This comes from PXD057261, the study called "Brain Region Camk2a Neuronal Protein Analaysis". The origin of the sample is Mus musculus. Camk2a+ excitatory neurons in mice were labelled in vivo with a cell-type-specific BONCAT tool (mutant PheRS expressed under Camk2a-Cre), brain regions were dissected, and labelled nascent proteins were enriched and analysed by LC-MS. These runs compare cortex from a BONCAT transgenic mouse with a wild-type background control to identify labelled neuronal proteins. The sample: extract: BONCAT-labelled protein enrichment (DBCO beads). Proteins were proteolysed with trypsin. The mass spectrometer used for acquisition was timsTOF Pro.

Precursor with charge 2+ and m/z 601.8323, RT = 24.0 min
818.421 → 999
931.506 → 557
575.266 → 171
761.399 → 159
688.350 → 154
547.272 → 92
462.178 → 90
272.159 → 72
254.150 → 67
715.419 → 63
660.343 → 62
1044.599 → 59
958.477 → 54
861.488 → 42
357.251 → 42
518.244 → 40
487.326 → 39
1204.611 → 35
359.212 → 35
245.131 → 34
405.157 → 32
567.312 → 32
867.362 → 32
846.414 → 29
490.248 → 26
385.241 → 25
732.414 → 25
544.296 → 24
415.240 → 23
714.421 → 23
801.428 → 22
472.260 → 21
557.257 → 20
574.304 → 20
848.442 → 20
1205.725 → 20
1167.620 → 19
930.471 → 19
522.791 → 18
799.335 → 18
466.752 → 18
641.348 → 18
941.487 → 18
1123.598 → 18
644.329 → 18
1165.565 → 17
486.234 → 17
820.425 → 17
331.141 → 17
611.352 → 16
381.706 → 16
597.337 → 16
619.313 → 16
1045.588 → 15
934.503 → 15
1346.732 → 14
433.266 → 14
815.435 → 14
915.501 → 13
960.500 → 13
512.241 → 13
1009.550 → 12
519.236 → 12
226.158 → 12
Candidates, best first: {"ASLLGC[Carbamidomethyl]PFLPK": 0.99}
PTMs: carbamidomethylation on C6
Precursor mass error: -2.4 ppm
Bonds covered: 5 of 10
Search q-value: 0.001
What each peak is:
  357.25 y3
  761.40 y6
  818.42 y7
  931.51 y8
  1044.60 y9
  522.79 y9^2
  272.16 b3
  385.24 b4
  846.41 b8
  254.15 b3-H2O
  941.49 b9-H2O
  331.14 int LGC[Carbamidomethyl]
  405.16 int C[Carbamidomethyl]PF
  462.18 int GC[Carbamidomethyl]PF
  518.24 int C[Carbamidomethyl]PFL